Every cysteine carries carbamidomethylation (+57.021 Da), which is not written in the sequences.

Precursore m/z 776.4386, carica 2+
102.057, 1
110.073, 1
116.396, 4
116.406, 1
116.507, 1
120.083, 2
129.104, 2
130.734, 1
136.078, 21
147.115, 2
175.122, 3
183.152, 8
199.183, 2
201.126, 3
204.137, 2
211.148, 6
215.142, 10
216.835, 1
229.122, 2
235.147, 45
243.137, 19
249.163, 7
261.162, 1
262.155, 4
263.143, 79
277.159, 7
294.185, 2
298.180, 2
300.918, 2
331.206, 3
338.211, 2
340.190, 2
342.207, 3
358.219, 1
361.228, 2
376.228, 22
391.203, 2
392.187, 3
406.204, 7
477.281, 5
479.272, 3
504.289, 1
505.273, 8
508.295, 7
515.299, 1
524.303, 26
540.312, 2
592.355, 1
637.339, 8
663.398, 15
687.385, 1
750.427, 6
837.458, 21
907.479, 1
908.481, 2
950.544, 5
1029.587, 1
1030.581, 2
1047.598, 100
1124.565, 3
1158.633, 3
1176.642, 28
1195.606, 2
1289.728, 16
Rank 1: VYIEPISLEFVSR (0.99)
Modifications: none
Calculated mass: 1550.8344 Da
Mass error: +18.2 ppm
Precursor neutral mass: 1550.863 Da
Order not fixed by the main ion series: V1-Y2
Peak annotations: 102.057 immonium E, 120.083 immonium F, 136.078 immonium Y, 175.122 y1, 183.152 internal-PI-CO, 201.126 internal-IS, 211.148 internal-PI, 215.142 internal-IE-CO, 235.147 a2, 243.137 internal-IE, 249.163 internal-YI-CO, 262.155 y2, 263.143 b2, 277.159 internal-YI, 298.180 internal-PIS, 340.190 internal-IEP, 358.219 b3-H2O, 361.228 y3, 376.228 b3, 406.204 internal-YIE, 477.281 a4, 505.273 b4, 508.295 y4, 515.299 y9-H2O++, 524.303 y9++, 540.312 internal-PISLE, 637.339 y5, 687.385 internal-PISLEF, 750.427 y6, 837.458 y7, 950.544 y8, 1029.587 y9-H2O, 1030.581 y9-NH3, 1047.598 y9, 1158.633 y10-H2O, 1176.642 y10, 1289.728 y11

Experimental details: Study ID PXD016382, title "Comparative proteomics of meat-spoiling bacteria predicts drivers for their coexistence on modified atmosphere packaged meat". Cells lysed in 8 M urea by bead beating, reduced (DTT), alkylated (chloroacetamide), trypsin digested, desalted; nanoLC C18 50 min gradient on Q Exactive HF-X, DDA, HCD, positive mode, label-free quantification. The proteins underwent trypsin digestion. Acquired on Q Exactive HF-X with HCD.